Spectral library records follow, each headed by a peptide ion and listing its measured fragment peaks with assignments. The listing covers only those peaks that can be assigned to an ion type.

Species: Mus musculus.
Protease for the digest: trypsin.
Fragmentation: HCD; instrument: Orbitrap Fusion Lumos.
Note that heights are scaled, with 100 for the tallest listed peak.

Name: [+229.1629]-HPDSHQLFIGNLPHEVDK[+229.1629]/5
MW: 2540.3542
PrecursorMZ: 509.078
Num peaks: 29
120.081 43 imm. F
172.072 12 internal GN
207.124 9 internal PH-CO
230.170 40 whole tag
235.119 43 internal PH
267.109 9 internal HE
285.156 17 internal IGN
311.158 22 b6^3
339.234 11 a1
364.162 11 internal PHE
367.230 49 b1
376.276 46 y1
393.199 13 b5-H2O^2
402.204 43 b5^2
428.740 33 y5^2
466.233 100 b6^2
477.267 38 y6^2
491.303 37 y2
522.776 33 b7^2
579.309 44 b3
590.372 59 y3
619.341 14 y9^2
648.330 9 b4-H2O
666.341 39 b4
701.403 9 y4-H2O
719.414 77 y4
803.400 28 b5
856.473 30 y5
953.525 54 y6
Confidence in the match: near certain, 99%